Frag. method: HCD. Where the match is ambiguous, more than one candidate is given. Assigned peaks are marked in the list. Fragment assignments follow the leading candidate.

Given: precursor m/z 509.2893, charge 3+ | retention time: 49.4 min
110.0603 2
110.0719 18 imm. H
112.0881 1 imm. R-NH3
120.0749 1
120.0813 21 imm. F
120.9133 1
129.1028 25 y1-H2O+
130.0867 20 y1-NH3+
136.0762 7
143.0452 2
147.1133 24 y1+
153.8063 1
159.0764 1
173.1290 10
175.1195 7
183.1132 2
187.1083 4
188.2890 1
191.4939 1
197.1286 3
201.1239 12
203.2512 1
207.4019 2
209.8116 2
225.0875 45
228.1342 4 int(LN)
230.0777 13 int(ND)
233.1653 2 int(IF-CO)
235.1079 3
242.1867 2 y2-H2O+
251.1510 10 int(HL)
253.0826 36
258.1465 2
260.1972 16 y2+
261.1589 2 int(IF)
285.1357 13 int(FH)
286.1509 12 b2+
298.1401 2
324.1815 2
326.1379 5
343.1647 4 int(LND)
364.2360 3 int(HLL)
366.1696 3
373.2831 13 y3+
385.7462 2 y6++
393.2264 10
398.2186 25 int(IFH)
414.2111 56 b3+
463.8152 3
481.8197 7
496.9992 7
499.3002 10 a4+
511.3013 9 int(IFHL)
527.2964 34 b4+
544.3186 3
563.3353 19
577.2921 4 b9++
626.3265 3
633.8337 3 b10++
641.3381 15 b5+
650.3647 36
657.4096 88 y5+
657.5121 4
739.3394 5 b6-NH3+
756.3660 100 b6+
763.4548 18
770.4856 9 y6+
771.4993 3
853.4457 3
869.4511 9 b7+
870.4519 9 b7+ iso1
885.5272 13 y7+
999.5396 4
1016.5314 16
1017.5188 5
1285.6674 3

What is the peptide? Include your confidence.
REQLNDIFHLLK
Chance of being right: 99%
Other possibilities: none close